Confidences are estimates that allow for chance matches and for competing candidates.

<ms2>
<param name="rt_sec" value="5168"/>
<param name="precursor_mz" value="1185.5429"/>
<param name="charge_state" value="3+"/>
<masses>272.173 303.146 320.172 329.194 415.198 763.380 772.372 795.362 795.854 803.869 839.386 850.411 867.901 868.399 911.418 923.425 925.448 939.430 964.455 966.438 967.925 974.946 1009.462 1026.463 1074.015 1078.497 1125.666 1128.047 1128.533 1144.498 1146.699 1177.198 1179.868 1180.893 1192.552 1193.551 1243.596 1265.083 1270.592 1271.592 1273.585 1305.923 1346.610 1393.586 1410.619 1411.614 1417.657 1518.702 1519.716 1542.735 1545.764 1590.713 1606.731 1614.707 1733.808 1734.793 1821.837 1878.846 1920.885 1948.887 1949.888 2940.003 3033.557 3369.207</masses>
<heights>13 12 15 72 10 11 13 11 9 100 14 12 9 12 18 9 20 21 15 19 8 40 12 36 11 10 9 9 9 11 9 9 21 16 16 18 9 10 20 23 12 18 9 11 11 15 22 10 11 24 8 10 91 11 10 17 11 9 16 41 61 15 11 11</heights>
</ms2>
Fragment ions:
- y2, 272.173
- b2-NH3, 303.146
- b2, 320.172
- y3, 329.194
- internal PVW[+31.9898], 415.198
- y7, 763.380
- y14-NH3^2+, 795.362
- y14^2+, 803.869
- y15^2+, 839.386
- y8, 850.411
- y16^2+, 867.901
- y16^2+ iso1, 868.399
- y17^2+, 911.418
- b8, 939.430
- y9, 964.455
- b18-NH3^2+, 966.438
- b18^2+, 974.946
- b9, 1026.463
- y10, 1078.497
- prec-NH3^3+, 1179.868
- y11, 1192.552
- y11 iso1, 1193.551
- y23^2+, 1265.083
- b11, 1270.592
- b11 iso1, 1271.592
- y12-CH4SO, 1346.610
- y12-NH3, 1393.586
- y12, 1410.619
- y12 iso1, 1411.614
- b12, 1417.657
- b13, 1518.702
- b13 iso1, 1519.716
- y14-CH4SO, 1542.735
- y14, 1606.731
- b15, 1733.808
- y16, 1734.793
- y17, 1821.837
- a18, 1920.885
- b18, 1948.887
- b18 iso1, 1949.888
Peptide: YRPASSYNSPFFTTNSGAPVW[+31.9898]NNNSSM[+15.9949]TVGPR, probability 90%
PTMs: dioxidation on W21 and oxidation on M27
Monoisotopic mass: 3553.5957 Da
Precursor error: +3.1 ppm
Intensity explained: 77%
Bond coverage: 18 of 31
Neutral mass: 3553.607 Da

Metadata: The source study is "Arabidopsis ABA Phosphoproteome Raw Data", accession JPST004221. Species of origin: Arabidopsis thaliana. The proteins were cleaved with trypsin. Instrument and fragmentation method: Q Exactive, HCD.